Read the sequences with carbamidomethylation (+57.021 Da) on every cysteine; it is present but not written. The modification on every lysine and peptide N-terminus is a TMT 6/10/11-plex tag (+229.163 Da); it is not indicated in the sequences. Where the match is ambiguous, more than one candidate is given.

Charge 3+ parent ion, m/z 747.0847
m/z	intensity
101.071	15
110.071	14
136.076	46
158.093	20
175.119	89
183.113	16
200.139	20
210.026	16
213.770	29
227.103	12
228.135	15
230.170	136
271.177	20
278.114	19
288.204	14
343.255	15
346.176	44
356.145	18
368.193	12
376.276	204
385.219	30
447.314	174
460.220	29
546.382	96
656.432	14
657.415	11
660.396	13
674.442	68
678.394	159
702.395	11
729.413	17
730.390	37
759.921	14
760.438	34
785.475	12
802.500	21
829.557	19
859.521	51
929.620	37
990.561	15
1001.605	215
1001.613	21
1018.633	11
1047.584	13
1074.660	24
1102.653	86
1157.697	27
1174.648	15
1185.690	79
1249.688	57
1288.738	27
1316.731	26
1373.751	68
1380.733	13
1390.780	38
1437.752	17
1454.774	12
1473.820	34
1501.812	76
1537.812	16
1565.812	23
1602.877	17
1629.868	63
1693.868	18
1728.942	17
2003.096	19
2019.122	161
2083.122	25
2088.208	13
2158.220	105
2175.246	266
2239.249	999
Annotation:
- p+, 2239.25
- b5+, 1001.61
- y1+, 376.28
- y2+, 447.31
- cleaved tag, 230.17
- y3+, 546.38
- b6+, 1102.65
- b7-CH4SO+, 1185.69
- b10-CH4SO+, 1501.81
- y4+, 674.44
- b9-CH4SO+, 1373.75
- b11-CH4SO+, 1629.87
- b7+, 1249.69
- y6+, 859.52
- b8-CH4SO+, 1316.73
- a6+, 1074.66
- b10+, 1565.81
- y5+, 802.50
- b3+, 829.56
- b11+, 1693.87
- b12-CH4SO+, 1728.94
- b9+, 1437.75
- a10+, 1537.81
- b1+, 343.26
- y7+, 990.56
- y9-CH4SO+, 1174.65
- immonium Q, 101.07
- y4-H2O+, 656.43
- b8+, 1380.73
- y5-NH3+, 785.48
- y4-NH3+, 657.42
Ranked matches:
* LKEGDTM[Oxidation]MGQQVAK - 99%
Elemental formula: C87[13C]12H170N21[15N]3O29S2 | Theoretical neutral mass: 2238.2321 Da | Share of listed intensity explained: 63% | Bonds covered: 11 of 13 | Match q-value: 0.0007 | Protein: Prostaglandin reductase 1 (PTGR1, Q14914) | Organism: Homo sapiens | Neutral mass: 2238.232 Da | Residues whose order the peaks leave open: K2-E3, G4-D5

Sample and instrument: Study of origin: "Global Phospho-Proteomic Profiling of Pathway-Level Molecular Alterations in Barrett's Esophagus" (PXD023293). Organism(s): Homo sapiens. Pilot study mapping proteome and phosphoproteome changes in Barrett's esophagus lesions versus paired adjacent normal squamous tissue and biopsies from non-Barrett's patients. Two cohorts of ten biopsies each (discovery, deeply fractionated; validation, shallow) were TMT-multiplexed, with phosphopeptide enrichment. Experimental condition: material: esophageal biopsy; multiplexed: Barrett's esophagus, paired adjacent normal and non-Barrett's control biopsies. The protein sample was treated with trypsin for digestion. Instrument of acquisition: Q Exactive HF-X. These are deconvoluted peaks, so an ion of higher charge, the precursor included, can appear at its 1+ m/z.